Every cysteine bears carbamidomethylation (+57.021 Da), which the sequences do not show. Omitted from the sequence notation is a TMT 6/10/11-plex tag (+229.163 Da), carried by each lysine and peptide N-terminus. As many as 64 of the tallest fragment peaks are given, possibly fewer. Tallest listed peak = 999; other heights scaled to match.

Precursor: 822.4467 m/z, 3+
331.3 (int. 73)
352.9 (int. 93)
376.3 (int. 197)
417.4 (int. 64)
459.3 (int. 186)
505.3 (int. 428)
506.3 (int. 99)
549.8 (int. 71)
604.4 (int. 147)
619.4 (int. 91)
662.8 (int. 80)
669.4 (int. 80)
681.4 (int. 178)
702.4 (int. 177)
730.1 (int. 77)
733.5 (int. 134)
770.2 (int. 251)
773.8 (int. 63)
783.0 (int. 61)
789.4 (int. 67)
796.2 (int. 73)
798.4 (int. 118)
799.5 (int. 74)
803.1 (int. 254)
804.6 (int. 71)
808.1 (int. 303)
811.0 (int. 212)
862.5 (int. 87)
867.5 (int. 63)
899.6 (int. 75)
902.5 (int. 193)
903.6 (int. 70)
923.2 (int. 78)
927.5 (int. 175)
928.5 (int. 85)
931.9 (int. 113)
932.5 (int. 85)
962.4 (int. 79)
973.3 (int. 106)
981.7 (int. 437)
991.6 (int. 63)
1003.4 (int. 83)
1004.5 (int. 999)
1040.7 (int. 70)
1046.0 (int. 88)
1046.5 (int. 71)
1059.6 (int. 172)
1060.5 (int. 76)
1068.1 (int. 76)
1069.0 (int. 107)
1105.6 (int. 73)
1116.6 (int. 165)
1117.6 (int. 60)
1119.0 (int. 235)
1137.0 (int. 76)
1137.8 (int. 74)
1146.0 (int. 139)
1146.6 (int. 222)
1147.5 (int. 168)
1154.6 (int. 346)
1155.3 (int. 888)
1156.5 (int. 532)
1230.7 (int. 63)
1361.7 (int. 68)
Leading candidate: TQPLEELTSFQEETAKR
How sure: near certain
PTMs: only the fixed ones
Elemental formula: C102[13C]8H179N25[15N]2O36
Monoisotopic mass: 2464.3215 Da
Mass error: -1.3 ppm
Backbone bonds with an ion: 13 of 16
Source protein: Proliferation marker protein Ki-67 (Mki67, E9PVX6)
Location: 2628-2644
Taxon: Mus musculus
Residues whose order the peaks leave open: P3-L4, F10-Q11, A15-K16
Peaks accounted for:
mz,ion
352.9,y4^2+
417.4,y5^2+
962.4,y6
619.4,y8^2+
662.8,y9^2+
770.2,y11^2+
1004.5,y15^2+
1068.1,y16^2+
331.3,b1
459.3,b2
669.4,b4
798.4,b5
927.5,b6
1040.7,b7
931.9,b14^2+
1146.6,b16^2+
808.1,b12-H2O^2+
799.5,b5 isotope
928.5,b6 isotope

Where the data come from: Organism: Mus musculus. Conditions of this sample: strain: embryonic stem cells; material: cells; extract: CAPTURE2.0 biotin pull-down (biotinylated dCas9 with MIR-targeting sgRNAs). The digesting enzyme was trypsin. Instrument: Orbitrap Eclipse; fragmentation: CID. Fragments were measured at unit resolution, so match them within 0.5 m/z.